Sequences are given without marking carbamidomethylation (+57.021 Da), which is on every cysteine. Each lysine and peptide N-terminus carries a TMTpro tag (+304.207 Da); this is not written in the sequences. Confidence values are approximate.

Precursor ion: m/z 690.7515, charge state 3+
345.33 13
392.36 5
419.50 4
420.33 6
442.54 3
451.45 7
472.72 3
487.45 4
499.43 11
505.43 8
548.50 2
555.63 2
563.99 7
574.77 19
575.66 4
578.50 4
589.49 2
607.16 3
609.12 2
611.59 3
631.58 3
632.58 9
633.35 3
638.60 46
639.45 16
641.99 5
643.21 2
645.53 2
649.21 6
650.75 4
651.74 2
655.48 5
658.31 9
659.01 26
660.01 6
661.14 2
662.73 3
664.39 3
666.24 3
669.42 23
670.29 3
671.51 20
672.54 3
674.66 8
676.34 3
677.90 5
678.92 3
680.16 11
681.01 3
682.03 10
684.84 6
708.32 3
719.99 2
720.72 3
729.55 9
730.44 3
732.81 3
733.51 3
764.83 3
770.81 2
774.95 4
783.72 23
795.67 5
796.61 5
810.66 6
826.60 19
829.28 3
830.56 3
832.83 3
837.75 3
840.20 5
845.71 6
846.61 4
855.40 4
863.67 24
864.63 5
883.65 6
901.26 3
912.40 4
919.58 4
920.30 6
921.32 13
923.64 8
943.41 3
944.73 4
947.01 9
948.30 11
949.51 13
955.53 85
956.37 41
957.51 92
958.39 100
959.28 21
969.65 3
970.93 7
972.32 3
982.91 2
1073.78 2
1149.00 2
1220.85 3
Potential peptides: {"SIPVNEENKK": 0.90}
PTMs: only the fixed ones
Mass error: +1.2 ppm
Cleavages seen: 4 of 9
Source protein: E3 ubiquitin-protein ligase SMURF2 (SMURF2, Q9HAU4)
Residues: 570-579
Organism: Homo sapiens
Observed mass: 2069.233 Da
Residues the ladder does not order: P3-E7
Fragment matches:
mz,ion
392.36,b1
499.43,y3 2+
505.43,b2
783.72,y8 2+
883.65,y2

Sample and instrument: Species sampled: Homo sapiens. Protease for the digest: trypsin. Fragmentation = CID. Fragment m/z values are accurate only to about 0.5.